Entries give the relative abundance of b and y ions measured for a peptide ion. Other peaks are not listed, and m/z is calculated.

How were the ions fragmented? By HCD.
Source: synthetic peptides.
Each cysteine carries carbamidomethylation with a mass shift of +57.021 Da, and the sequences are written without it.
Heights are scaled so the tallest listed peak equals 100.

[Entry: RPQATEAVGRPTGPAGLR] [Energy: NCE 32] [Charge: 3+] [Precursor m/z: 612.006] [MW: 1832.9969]
ProductMz | rel_int | Ion
175.119 | 50 | y1
254.161 | 4 | b2
288.203 | 1 | y2
342.177 | 3 | b6++
345.224 | 2 | y3
377.696 | 6 | b7++
384.722 | 21 | y8++
416.262 | 2 | y4
427.230 | 3 | b8++
453.257 | 2 | b4
455.741 | 2 | b9++
462.772 | 1 | y9++
491.283 | 2 | y10++
513.314 | 7 | y5
533.791 | 93 | b10++
540.817 | 2 | y11++
554.305 | 5 | b5
570.336 | 12 | y6
576.336 | 52 | y12++
632.841 | 3 | b12++
640.857 | 3 | y13++
661.352 | 17 | b13++
671.383 | 9 | y7
683.347 | 32 | b6
691.381 | 7 | y14++
709.879 | 1 | b14++
726.900 | 15 | y15++
745.397 | 13 | b15++
754.384 | 27 | b7
768.436 | 100 | y8
773.908 | 46 | b16++
790.929 | 7 | y16++
830.450 | 38 | b17++
839.455 | 67 | y17++
853.453 | 12 | b8
910.474 | 9 | b9

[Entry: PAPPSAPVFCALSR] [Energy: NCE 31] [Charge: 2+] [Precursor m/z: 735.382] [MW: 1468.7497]
ProductMz | rel_int | Ion
169.097 | 4 | b2
175.119 | 1 | y1
266.150 | 1 | b3
475.250 | 3 | y8++
510.768 | 1 | y9++
602.811 | 11 | y11++
651.337 | 100 | y12++
753.371 | 2 | y6
949.492 | 17 | y8
1020.530 | 3 | y9
1107.562 | 5 | y10
1204.614 | 12 | y11
1301.667 | 2 | y12

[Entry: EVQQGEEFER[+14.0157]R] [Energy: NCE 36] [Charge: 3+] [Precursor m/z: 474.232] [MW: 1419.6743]
ProductMz | rel_int | Ion
173.121 | 16 | y2++
175.119 | 29 | y1
229.118 | 4 | b2
237.643 | 1 | y3++
311.177 | 25 | y4++
345.236 | 16 | y2
375.698 | 31 | y5++
440.220 | 9 | y6++
468.730 | 100 | y7++
474.278 | 7 | y3
532.760 | 47 | y8++
596.789 | 43 | y9++
621.347 | 3 | y4
646.323 | 6 | y10++
750.389 | 3 | y5
936.453 | 2 | y7

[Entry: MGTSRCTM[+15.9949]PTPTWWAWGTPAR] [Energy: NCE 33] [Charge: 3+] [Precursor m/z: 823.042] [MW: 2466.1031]
ProductMz | rel_int | Ion
175.119 | 23 | y1
189.069 | 6 | b2
343.209 | 20 | y3
444.257 | 7 | y4
471.186 | 12 | b8++
501.278 | 57 | y5
533.250 | 8 | b5
687.357 | 82 | y6
758.394 | 89 | y7
794.328 | 18 | b7
941.364 | 52 | b8
944.474 | 62 | y8
1111.484 | 9 | b19++
1130.553 | 30 | y9
1139.464 | 27 | b10
1231.601 | 12 | y10
1328.653 | 100 | y11
1523.644 | 8 | b13
1526.754 | 6 | y13

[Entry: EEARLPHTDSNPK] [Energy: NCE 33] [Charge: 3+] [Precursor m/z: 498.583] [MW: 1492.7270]
ProductMz | rel_int | Ion
147.113 | 22 | y1
244.166 | 88 | y2
259.092 | 7 | b2
300.161 | 9 | b5++
331.161 | 3 | y6++
348.687 | 7 | b6++
358.208 | 4 | y3
399.691 | 7 | y7++
417.217 | 30 | b7++
445.241 | 45 | y4
448.217 | 10 | y8++
467.741 | 15 | b8++
486.231 | 19 | b4
504.759 | 5 | y9++
525.254 | 28 | b9++
560.267 | 44 | y5
568.770 | 16 | b10++
582.810 | 7 | y10++
599.315 | 56 | b5
618.328 | 43 | y11++
625.792 | 41 | b11++
661.315 | 100 | y6
674.318 | 11 | b12++
682.849 | 19 | y12++
696.367 | 9 | b6
798.374 | 19 | y7
833.426 | 12 | b7
895.427 | 5 | y8
934.474 | 3 | b8